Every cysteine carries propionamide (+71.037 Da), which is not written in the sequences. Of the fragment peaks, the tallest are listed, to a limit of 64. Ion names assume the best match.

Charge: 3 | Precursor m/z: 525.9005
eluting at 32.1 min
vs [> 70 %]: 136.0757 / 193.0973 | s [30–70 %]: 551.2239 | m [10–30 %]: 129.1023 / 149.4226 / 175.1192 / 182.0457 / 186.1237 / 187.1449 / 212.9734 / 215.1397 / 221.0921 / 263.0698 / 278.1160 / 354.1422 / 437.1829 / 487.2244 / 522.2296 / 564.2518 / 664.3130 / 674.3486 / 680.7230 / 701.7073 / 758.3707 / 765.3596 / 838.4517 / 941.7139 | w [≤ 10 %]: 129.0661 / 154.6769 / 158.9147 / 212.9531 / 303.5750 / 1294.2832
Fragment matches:
175.1192 y1 +R
437.1829 y3 +M[Oxidation]D
551.2239 y4 +N
664.3130 y5 +L
765.3596 y6 +T
221.0921 b2 +GY
278.1160 b3 +G
487.2244 y4-CH4SO
193.0973 a2
129.0661 GA internal
187.1449 TL-CO internal
215.1397 TL internal
263.0698 M[Oxidation]D internal
136.0757 imm. Y
Leading candidate: GYGYGQGAGTLNM[Oxidation]DR
Reliability: 99%
Modifications: oxidation on M13
Monoisotopic mass: 1574.6784 Da
Precursor mass error: +0.8 ppm
Matched intensity: 60%
Bond coverage: 7 of 14
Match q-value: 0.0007
Order not fixed by the main ion series: G1-Y2, Y4-G9, M13-D14

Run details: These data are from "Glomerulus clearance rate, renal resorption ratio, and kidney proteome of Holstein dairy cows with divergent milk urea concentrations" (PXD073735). Organism of origin: Bos taurus. Experimental condition: strain: German Holstein; material: kidney cortex and medulla; medium: total mixed ration, 15% crude protein. Peptides were produced with trypsin as the protease. Instrument | Q Exactive HF.